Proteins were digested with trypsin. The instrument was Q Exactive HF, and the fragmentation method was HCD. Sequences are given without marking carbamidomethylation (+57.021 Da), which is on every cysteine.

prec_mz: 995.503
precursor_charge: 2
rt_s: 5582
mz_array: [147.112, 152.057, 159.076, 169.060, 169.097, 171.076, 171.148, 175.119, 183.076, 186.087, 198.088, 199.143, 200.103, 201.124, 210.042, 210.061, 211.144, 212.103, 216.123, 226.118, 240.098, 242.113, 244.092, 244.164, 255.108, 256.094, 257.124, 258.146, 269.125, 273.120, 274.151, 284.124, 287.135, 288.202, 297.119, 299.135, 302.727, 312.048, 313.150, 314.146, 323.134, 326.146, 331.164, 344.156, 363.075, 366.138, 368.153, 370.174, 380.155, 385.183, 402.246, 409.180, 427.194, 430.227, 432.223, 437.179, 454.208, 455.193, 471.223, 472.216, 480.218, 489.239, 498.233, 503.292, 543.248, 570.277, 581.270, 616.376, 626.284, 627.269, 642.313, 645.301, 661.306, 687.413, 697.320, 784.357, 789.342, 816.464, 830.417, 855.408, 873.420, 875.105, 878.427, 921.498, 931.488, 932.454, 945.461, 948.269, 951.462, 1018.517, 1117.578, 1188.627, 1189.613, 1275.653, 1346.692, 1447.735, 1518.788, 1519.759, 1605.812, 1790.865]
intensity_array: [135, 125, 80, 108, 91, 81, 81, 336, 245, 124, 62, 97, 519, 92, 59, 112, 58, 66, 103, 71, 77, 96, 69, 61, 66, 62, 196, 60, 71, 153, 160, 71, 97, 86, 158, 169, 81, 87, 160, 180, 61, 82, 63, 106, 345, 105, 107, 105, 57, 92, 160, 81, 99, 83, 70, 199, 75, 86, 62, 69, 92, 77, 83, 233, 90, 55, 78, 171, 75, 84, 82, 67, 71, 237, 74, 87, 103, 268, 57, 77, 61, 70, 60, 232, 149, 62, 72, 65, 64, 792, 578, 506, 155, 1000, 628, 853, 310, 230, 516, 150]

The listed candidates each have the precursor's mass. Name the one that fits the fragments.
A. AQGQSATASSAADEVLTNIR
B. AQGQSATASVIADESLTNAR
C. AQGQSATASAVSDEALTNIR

Option C: AQGQSATASAVSDEALTNIR. Matches among the b and y ions: 17 for A, 13 for B and 23 for C.

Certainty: 0.90
Labelled peaks:
159.076 → SA internal
175.119 → y1
183.076 → b2-NH3
186.087 → QG internal
200.103 → b2
240.098 → b3-NH3
255.108 → GQS-H2O internal
257.124 → b3
258.146 → SAV internal
269.125 → QSA-H2O internal
273.120 → GQS internal
287.135 → QSA internal
288.202 → y2
314.146 → QGQ internal
344.156 → GQSA internal
368.153 → b4-NH3
385.183 → b4
402.246 → y3
454.208 → b5-H2O
455.193 → b5-NH3
472.216 → b5
503.292 → y4
543.248 → b6
616.376 → y5
626.284 → b7-H2O
627.269 → b7-NH3
687.413 → y6
697.320 → b8-H2O
784.357 → b9-H2O
816.464 → y7
855.408 → b10-H2O
873.420 → b10
931.488 → y8
951.462 → y19-NH3^2
1018.517 → y9
1117.578 → y10
1188.627 → y11
1275.653 → y12
1346.692 → y13
1447.735 → y14
1518.788 → y15
1605.812 → y16
1790.865 → y18